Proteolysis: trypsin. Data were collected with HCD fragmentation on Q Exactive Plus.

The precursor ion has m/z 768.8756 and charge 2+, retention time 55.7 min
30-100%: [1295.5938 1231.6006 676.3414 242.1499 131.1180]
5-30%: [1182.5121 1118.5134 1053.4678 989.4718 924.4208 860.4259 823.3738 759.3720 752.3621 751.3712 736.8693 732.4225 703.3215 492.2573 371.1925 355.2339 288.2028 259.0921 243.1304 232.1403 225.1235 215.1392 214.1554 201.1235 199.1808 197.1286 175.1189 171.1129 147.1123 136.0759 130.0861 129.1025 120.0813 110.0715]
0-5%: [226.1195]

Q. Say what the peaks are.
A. 175.1189: y1 | 232.1403: y2 | 492.2573: y4 | 676.3414: y6 | 823.3738: y7 | 924.4208: y8 | 1053.4678: y9 | 1182.5121: y10 | 1295.5938: y11 | 242.1499: b2 | 355.2339: b3 | 860.4259: y8-CH4SO | 989.4718: y9-CH4SO | 1118.5134: y10-CH4SO | 1231.6006: y11-CH4SO | 703.3215: y12-H2O^2+ | 225.1235: b2-NH3 | 214.1554: a2 | 736.8693: parent-CH4SO^2+ | 259.0921: internal-EE | 371.1925: internal-QLE | 136.0759: immonium Y

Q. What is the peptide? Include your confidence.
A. LQLEETM[Oxidation]PSPYGR (prob. 0.99)